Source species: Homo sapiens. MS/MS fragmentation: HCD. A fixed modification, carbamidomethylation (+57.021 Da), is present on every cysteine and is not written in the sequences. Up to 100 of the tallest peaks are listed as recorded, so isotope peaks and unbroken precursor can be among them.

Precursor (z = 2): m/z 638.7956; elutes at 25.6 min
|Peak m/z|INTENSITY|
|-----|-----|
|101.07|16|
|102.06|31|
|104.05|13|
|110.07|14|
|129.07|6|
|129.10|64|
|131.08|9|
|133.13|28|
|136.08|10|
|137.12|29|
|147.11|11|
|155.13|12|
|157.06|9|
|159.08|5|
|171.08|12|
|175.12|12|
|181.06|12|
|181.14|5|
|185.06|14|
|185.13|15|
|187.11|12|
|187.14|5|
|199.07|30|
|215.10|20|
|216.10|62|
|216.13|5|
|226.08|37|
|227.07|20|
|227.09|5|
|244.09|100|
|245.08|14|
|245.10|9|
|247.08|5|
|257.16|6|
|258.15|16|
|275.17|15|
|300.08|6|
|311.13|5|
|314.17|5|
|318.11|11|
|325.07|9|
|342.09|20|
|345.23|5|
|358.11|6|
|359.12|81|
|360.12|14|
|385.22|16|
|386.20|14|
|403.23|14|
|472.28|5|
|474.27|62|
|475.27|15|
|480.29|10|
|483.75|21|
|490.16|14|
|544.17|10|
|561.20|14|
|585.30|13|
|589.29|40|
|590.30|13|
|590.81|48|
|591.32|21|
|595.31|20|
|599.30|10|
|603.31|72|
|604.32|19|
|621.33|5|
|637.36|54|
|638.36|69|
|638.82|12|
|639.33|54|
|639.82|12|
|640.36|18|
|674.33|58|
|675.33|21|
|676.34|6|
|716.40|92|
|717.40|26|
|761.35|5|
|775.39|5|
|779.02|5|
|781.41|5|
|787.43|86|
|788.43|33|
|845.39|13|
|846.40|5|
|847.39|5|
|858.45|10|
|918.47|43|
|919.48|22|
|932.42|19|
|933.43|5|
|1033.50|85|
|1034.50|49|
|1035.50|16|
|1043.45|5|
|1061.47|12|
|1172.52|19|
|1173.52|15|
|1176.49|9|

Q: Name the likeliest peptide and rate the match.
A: NEDMAIEAQQK (prob. 0.99)

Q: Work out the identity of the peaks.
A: immonium Q at 101.07, immonium E at 102.06, immonium M at 104.05, y1-18 at 129.10, y1 at 147.11, int AI at 185.13, a2 at 216.10, b2-18 at 226.08, b2-17 at 227.07, b2-18 13C at 227.09, b2 at 244.09, int ED at 245.08, b2 13C at 245.10, int DM at 247.08, y2-18 at 257.16, y2-17 at 258.15, y2 at 275.17, int AIE at 314.17, int DMA at 318.11, b3-17 at 342.09, b3 at 359.12, b3 13C at 360.12, y7-18(2+) at 385.22, y3-17 at 386.20, y3 at 403.23, y4 at 474.27, y4 13C at 475.27, b4 at 490.16, b5-17 at 544.17, b5 at 561.20, y5-18 at 585.30, y5 at 603.31, y5 13C at 604.32, y6 at 716.40, y6 13C at 717.40, y7 at 787.43, y7 13C at 788.43, y8 at 918.47, y8 13C at 919.48, y9 at 1033.50, y9 13C at 1034.50, y9 13C2 at 1035.50

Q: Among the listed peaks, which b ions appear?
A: b2, b3, b4 and b5.

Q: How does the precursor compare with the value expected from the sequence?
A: Against the calculated m/z of 638.7955, the error is +0.1 ppm.

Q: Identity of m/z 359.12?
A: m/z 359.12 is identified as b3, representing the first 3 residues (NED), charge 1+.

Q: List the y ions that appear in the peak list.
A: y1, y2, y3, y4, y5, y6, y7, y8 and y9.